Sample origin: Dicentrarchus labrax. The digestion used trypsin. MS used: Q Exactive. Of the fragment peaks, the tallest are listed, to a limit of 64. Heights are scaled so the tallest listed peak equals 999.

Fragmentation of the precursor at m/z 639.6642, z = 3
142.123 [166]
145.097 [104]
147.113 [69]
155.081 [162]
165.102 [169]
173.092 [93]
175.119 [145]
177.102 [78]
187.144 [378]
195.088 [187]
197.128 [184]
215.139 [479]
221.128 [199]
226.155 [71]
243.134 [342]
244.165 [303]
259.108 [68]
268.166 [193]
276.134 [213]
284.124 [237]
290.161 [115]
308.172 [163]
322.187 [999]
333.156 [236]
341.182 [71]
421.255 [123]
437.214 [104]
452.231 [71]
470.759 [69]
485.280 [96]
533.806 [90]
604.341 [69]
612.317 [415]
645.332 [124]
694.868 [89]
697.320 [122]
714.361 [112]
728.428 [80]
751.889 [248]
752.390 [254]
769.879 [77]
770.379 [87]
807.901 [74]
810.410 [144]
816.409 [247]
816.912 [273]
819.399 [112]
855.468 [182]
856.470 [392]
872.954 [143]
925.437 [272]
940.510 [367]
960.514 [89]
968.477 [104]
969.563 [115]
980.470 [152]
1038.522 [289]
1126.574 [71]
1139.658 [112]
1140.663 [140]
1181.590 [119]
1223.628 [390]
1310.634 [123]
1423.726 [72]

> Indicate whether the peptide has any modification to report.
No, none.

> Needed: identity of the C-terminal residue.
Lysine, K.

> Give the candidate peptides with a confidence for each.
ITFQGFPGEPDKELNPK (99%)

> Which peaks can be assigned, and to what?
147.113 y1; 187.144 a2; 197.128 b2-H2O; 215.139 b2; 226.155 y2-H2O; 244.165 y2; 284.124 int(PGE); 333.156 int(FQG); 341.182 y3-NH3; 470.759 y8++; 612.317 y11++; 714.361 y13++; 728.428 y6; 769.879 y14-NH3++; 770.379 y14-NH3++ iso1; 940.510 y8; 1126.574 y10; 1223.628 y11

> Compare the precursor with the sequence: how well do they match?
Calculated m/z 639.6633 implies an error of +1.5 ppm.

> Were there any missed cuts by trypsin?
Yes: after K12 (1 in all).

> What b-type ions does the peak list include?
b2.